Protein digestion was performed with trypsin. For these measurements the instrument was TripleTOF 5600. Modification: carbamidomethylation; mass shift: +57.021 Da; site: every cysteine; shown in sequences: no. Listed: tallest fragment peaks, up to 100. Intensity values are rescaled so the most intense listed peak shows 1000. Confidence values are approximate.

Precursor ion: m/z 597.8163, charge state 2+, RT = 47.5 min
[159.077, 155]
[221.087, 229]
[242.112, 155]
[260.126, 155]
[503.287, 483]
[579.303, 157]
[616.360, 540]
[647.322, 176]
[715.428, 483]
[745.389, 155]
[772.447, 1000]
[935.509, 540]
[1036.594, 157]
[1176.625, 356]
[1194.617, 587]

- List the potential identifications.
  TGTYGVLAAWR
How sure: 99%
Not ruled out: none in contention

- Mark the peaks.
  m/z 772.45: y7
m/z 616.36: y5
m/z 935.51: y8
m/z 715.43: y6
m/z 159.08: b2
m/z 242.11: b3-18
m/z 260.13: b3
m/z 745.39: b8-18

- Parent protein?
  Intercellular adhesion molecule 2 (Icam2, P35330), residues 256 to 266.

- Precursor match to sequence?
  The deviation from the calculated m/z of 597.8169 is -1.1 ppm.